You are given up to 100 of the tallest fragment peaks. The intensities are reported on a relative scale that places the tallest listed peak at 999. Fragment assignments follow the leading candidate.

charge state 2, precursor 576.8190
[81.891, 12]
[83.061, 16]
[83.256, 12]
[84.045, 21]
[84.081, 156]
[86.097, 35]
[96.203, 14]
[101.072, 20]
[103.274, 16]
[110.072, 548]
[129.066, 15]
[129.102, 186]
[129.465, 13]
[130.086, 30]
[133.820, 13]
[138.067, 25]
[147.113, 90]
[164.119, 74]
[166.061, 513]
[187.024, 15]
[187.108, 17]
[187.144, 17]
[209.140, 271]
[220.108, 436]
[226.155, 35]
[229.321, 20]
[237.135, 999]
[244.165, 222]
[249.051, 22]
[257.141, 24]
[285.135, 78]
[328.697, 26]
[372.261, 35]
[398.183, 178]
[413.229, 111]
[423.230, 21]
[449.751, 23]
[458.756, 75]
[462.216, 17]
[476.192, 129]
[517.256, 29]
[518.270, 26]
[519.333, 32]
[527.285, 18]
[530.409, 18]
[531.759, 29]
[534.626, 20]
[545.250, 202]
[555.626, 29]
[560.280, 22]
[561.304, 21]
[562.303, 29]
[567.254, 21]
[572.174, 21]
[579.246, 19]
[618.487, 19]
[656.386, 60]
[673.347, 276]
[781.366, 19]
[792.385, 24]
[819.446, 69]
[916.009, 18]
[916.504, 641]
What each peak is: 147.11 (y1 +K); 244.17 (y2 +P); 372.26 (y3 +K); 519.33 (y4 +F); 656.39 (y5 +H); 328.70 (y5^2+); 819.45 (y6 +Y); 916.50 (y7 +P); 458.76 (y7^2+); 527.29 (y8^2+ +H); 237.14 (b2 +VH); 129.10 (y1-H2O); 130.09 (y1-NH3); 226.16 (y2-H2O); 209.14 (a2); 257.14 (int HF-CO); 285.14 (int HF); 398.18 (int HPY); 413.23 (int HFK); 545.25 (int PYHF); 673.35 (int PYHFK); 84.08 (immonium K-NH3); 110.07 (immonium H)
Top hit: VHPYHFKPK (confident)
Mods: none
Chemical formula: C57H81N15O11
Share of listed intensity explained: 70%
Bonds covered: 8 of 8
Protein's organism: Homo sapiens
Neutral mass: 1151.623 Da
Order taken from the database: none

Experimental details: Organism of origin: Homo sapiens. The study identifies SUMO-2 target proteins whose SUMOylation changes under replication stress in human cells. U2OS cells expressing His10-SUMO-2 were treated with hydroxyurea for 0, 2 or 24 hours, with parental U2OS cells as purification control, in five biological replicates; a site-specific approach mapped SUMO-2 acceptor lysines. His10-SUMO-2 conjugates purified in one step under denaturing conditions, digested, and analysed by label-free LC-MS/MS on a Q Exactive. Recorded for this sample: strain: U2OS; treatment: hydroxyurea; time: 24 h; extract: His10-SUMO-2 conjugate purification (denaturing). Proteolysis: trypsin. Tandem mass spectra were obtained by HCD.